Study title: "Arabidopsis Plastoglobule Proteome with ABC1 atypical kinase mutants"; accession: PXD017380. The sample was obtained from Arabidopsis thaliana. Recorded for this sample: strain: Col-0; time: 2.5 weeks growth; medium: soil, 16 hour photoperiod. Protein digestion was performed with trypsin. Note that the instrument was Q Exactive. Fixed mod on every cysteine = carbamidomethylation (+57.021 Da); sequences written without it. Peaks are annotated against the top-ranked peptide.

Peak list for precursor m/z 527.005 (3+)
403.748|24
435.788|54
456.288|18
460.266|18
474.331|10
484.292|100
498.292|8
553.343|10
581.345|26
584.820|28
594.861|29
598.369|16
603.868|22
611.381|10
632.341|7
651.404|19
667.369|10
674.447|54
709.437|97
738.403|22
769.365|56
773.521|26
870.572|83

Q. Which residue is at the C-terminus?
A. That is lysine (K).

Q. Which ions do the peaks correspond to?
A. b7^2+ at 403.75 | y8^2+ at 435.79 | y4 at 474.33 | b4 at 484.29 | internal PVTVT at 498.29 | b10^2+ at 553.34 | b5 at 581.35 | b11-18^2+ at 594.86 | b11^2+ at 603.87 | internal PVTVTI at 611.38 | b12-18^2+ at 651.40 | y6 at 674.45 | b6 at 709.44 | y7 at 773.52 | y8 at 870.57

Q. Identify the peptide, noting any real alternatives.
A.
1) VRVEPKPVTVTIIK (firm, 99%)

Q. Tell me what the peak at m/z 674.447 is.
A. The annotation at m/z 674.447 is y6, which stands for the last 6 residues (TVTIIK), charge 1+.